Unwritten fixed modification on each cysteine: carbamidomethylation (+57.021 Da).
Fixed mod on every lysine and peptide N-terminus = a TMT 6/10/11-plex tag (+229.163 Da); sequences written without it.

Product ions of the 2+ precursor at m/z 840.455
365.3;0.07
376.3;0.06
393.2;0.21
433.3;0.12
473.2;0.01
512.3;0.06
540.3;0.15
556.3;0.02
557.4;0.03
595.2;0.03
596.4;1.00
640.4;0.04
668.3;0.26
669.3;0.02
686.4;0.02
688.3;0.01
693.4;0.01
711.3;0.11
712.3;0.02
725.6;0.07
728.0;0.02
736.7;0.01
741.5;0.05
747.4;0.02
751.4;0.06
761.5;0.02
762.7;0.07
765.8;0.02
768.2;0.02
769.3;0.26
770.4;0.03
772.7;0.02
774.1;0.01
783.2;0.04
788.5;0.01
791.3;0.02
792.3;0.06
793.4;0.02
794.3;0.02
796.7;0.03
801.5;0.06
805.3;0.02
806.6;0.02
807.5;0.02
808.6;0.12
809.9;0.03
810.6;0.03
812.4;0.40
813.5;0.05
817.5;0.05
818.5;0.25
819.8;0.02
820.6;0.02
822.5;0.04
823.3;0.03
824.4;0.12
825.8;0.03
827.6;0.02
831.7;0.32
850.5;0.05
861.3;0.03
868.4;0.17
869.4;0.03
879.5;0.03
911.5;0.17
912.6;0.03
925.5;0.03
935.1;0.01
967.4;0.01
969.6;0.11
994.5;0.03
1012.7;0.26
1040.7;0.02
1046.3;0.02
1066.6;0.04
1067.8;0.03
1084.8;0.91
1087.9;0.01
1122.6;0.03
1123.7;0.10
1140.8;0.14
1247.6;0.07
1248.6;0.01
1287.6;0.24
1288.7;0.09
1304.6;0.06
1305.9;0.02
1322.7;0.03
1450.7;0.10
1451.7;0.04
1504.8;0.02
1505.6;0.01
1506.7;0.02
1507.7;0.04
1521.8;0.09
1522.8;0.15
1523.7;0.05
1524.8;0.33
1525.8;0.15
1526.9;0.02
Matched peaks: 376.3 -> y1 | 433.3 -> y2 | 596.4 -> y3 | 711.3 -> y4 | 812.4 -> y5 | 911.5 -> y6 | 1012.7 -> y7 | 1287.6 -> y9 | 393.2 -> b1 | 540.3 -> b2 | 668.3 -> b3 | 769.3 -> b4 | 868.4 -> b5 | 969.6 -> b6 | 1247.6 -> b8 | 1304.6 -> b9 | 794.3 -> y5-H2O | 994.5 -> y7-H2O | 1122.6 -> y8-H2O | 751.4 -> b4-H2O | 850.5 -> b5-H2O | 1066.6 -> b7-H2O | 365.3 -> a1 | 512.3 -> a2 | 640.4 -> a3 | 741.5 -> a4 | 831.7 -> parent-H2O++ | 669.3 -> b3 M+1 | 712.3 -> y4 M+1 | 770.4 -> b4 M+1 | 813.5 -> y5 M+1 | 869.4 -> b5 M+1 | 912.6 -> y6 M+1 | 1248.6 -> b8 M+1 | 1288.7 -> y9 M+1
Putative peptide: YFQTVTDYGK
Est. probability: 0.99
Modifications: only the fixed ones | Formula: C73[13C]8H120N14[15N]2O22 | Matched intensity: 55% | Backbone bonds with an ion: 9 of 9 | Species: Homo sapiens | Precursor neutral mass: 1678.895 Da | Peptide ends: one end was not made by the enzyme

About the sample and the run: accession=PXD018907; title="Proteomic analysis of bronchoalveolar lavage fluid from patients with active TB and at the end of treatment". The sample was prepared from Homo sapiens. Digest: trypsin. The spectra come from Orbitrap Fusion Lumos, and fragmentation was by CID. Fragment masses are of low resolution, good to about 0.5 m/z.